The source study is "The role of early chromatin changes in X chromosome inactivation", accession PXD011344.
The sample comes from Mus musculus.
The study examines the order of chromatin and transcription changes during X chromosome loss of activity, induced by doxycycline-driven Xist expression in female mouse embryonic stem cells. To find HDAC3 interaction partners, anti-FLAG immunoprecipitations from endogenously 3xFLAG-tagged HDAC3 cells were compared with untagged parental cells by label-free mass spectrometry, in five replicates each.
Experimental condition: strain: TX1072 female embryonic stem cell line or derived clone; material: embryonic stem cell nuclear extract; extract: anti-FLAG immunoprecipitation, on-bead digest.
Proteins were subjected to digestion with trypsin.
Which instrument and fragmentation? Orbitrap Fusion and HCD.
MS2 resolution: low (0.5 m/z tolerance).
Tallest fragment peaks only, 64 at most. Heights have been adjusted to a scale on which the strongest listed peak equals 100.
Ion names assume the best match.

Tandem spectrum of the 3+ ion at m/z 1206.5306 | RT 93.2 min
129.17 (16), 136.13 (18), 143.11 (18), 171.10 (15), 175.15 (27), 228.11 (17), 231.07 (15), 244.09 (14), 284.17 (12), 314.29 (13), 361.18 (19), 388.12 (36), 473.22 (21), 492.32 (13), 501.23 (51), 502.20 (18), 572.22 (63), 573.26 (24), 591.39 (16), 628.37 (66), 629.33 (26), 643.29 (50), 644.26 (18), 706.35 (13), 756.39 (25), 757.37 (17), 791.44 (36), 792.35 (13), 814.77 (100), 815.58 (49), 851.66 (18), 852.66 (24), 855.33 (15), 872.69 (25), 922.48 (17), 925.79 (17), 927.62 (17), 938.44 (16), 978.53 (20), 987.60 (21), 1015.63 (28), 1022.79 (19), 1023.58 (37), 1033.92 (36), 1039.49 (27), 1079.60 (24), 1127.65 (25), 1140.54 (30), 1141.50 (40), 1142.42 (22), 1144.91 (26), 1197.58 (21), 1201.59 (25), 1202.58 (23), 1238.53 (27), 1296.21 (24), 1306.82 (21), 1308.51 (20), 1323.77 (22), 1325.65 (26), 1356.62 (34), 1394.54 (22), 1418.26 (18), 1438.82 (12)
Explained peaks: 129.17: y1-18, 143.11: a2, 171.10: b2, 284.17: b3, 492.32: y4, 591.39: y5, 706.35: y6, 855.33: b8-17, 987.60: y18^2, 1022.79: y19^2, 1079.60: y20^2, 1144.91: y21^2, 1201.59: y22^2, 1306.82: b24^2
Matches:
- GIINEDDDNDDIMLAADHDLGDDENSVDVTMLK | 0.90
Modified residues: none
Elemental formula: C147H233N39O63S2
Intensity explained: 16%
Protein: WD repeat and HMG-box DNA-binding protein 1 (Wdhd1, P59328)
Residues: 352-384
Protein's organism: Mus musculus
Measured neutral mass: 3616.570 Da
Residues whose order the peaks leave open: G1-I2, N4-D11, A16-E24, N25-V27, T30-K33